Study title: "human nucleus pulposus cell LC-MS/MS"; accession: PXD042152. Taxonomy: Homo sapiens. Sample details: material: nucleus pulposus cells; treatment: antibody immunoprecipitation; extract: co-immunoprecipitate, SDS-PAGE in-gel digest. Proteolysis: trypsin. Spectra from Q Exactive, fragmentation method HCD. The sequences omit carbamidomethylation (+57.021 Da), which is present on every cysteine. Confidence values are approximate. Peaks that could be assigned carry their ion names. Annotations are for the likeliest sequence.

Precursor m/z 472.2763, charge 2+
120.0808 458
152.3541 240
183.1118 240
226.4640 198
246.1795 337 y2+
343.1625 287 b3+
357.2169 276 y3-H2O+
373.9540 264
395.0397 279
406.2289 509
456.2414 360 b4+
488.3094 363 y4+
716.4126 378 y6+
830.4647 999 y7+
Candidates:
  INDIIEVK, 99%
PTMs: none; Theoretical neutral mass: 942.5386 Da; Precursor mass error: -0.6 ppm; Share of listed intensity explained: 58%; Cleavages seen: 5 of 7; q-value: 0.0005